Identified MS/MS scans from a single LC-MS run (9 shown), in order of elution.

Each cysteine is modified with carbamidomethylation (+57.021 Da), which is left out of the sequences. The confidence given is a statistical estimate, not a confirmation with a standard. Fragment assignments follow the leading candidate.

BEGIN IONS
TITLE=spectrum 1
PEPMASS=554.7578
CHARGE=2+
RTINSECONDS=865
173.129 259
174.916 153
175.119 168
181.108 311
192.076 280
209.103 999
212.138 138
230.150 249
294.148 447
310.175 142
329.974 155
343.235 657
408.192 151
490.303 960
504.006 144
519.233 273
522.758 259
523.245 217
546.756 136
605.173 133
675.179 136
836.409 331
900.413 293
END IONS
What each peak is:
310.175: y2
900.413: y7
519.233: y8^2
209.103: b2
181.108: a2
522.758: precursor-64^2
ID: AHESM(ox)LNYK - fairly high
Modifications: oxidation on M5
Matched intensity: 33%
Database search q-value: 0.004
Organism: Aquifex aeolicus
Measured neutral mass: 1107.501 Da

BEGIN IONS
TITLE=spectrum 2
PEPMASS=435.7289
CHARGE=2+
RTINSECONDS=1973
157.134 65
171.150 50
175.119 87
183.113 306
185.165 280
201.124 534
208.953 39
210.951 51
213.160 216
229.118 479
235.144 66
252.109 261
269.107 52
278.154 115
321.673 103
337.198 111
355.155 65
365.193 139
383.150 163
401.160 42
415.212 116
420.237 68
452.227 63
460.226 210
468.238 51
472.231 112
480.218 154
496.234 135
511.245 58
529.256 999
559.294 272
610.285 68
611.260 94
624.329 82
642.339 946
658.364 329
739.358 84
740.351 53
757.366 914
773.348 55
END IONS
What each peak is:
278.154: y2
415.212: y3
472.231: y4
529.256: y5
642.339: y6
321.673: y6^2
757.366: y7
229.118: b2
739.358: y7-18
201.124: a2
252.109: internal GGH
269.107: internal HM
365.193: internal IGGH
383.150: internal GGHM
ID: LDIGGHMK - high
Modifications: none
Matched intensity: 62%
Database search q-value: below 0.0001
Organism: Aquifex aeolicus
Measured neutral mass: 869.443 Da

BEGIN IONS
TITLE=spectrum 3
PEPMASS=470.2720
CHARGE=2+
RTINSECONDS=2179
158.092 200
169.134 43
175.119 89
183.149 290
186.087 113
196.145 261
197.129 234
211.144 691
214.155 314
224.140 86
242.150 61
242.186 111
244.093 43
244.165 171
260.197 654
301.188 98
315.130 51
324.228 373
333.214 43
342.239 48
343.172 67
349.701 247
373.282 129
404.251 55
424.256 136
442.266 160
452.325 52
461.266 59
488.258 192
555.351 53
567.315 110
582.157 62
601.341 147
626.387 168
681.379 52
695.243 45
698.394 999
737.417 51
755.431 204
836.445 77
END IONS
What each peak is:
175.119: y1
488.258: y4
601.341: y5
698.394: y6
349.701: y6^2
242.150: b2
158.092: y1-17
224.140: b2-18
214.155: a2
461.266: precursor-18^2
324.228: internal LPL
ID: QLPLNQAR - high
Modifications: none
Matched intensity: 39%
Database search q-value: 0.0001
Organism: Aquifex aeolicus
Measured neutral mass: 938.529 Da
Probable co-eluting peptide: NAEALPTPK (2+, m/z 470.76): b2 186.087, y2 244.165, b3 315.130, y4 442.266, y5 555.351, y6 626.387, y7 755.431

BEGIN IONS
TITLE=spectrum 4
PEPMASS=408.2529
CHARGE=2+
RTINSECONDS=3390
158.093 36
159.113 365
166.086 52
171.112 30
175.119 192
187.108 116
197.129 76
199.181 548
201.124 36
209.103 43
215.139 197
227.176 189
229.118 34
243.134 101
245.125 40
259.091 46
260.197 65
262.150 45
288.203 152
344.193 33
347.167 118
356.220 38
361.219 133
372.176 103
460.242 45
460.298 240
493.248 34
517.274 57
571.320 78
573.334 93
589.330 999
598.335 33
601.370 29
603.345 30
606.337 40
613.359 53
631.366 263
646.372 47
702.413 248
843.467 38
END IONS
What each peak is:
175.119: y1
262.150: y2
361.219: y3
589.330: y5
702.413: y6
227.176: b2
356.220: b3
158.093: y1-17
245.125: y2-17
344.193: y3-17
571.320: y5-18
199.181: a2
159.113: internal VS-28
187.108: internal VS
201.124: internal EV-28
215.139: internal LE-28
229.118: internal EV
243.134: internal LE
ID: LLEVVSR - high
Modifications: none
Matched intensity: 67%
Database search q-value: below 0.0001
Organism: Aquifex aeolicus
Measured neutral mass: 814.491 Da

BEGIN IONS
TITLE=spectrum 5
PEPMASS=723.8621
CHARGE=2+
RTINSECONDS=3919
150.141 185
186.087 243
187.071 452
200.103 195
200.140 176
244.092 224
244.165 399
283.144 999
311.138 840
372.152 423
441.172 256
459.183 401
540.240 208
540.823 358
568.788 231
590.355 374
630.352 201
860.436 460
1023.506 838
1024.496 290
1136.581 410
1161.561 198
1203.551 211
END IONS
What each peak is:
244.165: y2
630.352: y5
860.436: y7
1023.506: y8
1136.581: y9
568.788: y9^2
311.138: b2
1203.551: b9
283.144: a2
ID: YFLYTEKEEPK - high
Modifications: none
Matched intensity: 54%
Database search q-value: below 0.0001
Organism: Aquifex aeolicus
Measured neutral mass: 1445.710 Da

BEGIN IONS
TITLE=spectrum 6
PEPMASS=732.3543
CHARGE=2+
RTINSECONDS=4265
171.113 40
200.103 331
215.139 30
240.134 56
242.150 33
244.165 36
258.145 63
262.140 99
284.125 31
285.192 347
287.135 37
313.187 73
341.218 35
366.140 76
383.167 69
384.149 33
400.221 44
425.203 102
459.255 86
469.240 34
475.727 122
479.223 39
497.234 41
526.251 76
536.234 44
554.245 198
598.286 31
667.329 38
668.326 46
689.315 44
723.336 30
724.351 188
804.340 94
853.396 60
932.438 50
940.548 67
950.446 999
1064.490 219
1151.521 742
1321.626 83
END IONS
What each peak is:
262.140: y2
425.203: y3
554.245: y4
667.329: y5
724.351: y6
853.396: y7
950.446: y8
475.727: y8^2
1064.490: y9
1151.521: y10
1321.626: y12
200.103: b3
313.187: b4
400.221: b5
536.234: y4-18
932.438: y8-18
497.234: b6-17
285.192: a4
171.113: internal GI
240.134: internal GIS-18
242.150: internal AGI
258.145: internal GIS
284.125: internal PEG
526.251: internal PEGIE
689.315: internal PEGIEY
ID: AAGISNPEGIEYDK - high
Modifications: none
Matched intensity: 85%
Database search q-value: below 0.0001
Organism: Aquifex aeolicus
Measured neutral mass: 1462.694 Da

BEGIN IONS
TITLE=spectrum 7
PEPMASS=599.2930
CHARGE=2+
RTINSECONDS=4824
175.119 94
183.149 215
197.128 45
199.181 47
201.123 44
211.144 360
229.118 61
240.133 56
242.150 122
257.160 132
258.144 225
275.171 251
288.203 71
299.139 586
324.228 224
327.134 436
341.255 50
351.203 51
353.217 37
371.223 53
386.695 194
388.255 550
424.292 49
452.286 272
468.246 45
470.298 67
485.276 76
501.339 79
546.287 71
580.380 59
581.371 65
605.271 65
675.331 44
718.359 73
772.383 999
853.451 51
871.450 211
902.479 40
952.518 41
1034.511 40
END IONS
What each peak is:
175.119: y1
288.203: y2
546.287: y4
675.331: y5
772.383: y6
386.695: y6^2
871.450: y7
1034.511: y8
327.134: b2
299.139: a2
197.128: internal VP
ID: YYVPEEELR - high
Modifications: none
Matched intensity: 45%
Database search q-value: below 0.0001
Organism: Aquifex aeolicus
Measured neutral mass: 1196.571 Da

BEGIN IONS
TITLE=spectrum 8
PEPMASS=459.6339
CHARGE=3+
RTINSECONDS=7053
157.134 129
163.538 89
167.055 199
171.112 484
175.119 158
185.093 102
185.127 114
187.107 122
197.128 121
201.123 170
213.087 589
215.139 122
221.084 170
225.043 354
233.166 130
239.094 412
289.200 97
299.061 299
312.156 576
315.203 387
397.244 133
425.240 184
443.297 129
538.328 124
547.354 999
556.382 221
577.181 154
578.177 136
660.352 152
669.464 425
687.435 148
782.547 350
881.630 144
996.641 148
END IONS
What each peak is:
315.203: y3
443.297: y4
556.382: y5
669.464: y6
782.547: y7
881.630: y8
996.641: y9
547.354: y10^2
171.112: b2
201.123: y2-17
157.134: internal AI-28
185.093: internal PD-28
185.127: internal AI
213.087: internal PD
312.156: internal PDV
425.240: internal IPDV
ID: VAIPDVILLKPAK - high
Modifications: none
Matched intensity: 62%
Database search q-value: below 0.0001
Organism: Aquifex aeolicus
Measured neutral mass: 1375.880 Da

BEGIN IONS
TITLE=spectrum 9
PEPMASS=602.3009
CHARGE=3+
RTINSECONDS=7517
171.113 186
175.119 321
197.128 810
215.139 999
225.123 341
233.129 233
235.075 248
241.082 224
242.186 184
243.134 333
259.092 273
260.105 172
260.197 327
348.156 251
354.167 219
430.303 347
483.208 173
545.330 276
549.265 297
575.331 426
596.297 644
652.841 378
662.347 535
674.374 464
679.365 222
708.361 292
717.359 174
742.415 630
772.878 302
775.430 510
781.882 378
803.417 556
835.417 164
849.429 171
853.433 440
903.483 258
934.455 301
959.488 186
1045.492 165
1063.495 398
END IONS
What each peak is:
260.197: y2
430.303: y4
545.330: y5
674.374: y6
803.417: y7
934.455: y8
1063.495: y9
596.297: y10^2
652.841: y11^2
717.359: y12^2
781.882: y13^2
243.134: b2
242.186: y2-18
1045.492: y9-18
708.361: y12-18^2
772.878: y13-18^2
225.123: b2-18
354.167: b3-18
483.208: b4-18
853.433: b7-18
215.139: a2
241.082: internal EE-18
259.092: internal EE
ID: ELEELKEMEEDGLIK - high
Modifications: none
Matched intensity: 59%
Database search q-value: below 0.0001
Organism: Aquifex aeolicus
Measured neutral mass: 1803.881 Da
Probable co-eluting peptide: GLMQLIDSTAR (2+, m/z 602.82): b2 171.113, y1 175.119, y5 549.265, y6 662.347, y7 775.430, y8 903.483, b9 959.488

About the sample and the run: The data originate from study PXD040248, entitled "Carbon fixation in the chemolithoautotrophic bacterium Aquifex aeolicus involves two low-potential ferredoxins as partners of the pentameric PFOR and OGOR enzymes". The origin of the sample is Aquifex aeolicus. Sample conditions: strain: VF5; material: cells; medium: SME mineral medium with thiosulfate under H2/CO2; time: late exponential phase; extract: total protein extract (5% SDS), S-Trap digestion. The protein sample was treated with trypsin for digestion. Run on Q Exactive, fragmented with HCD.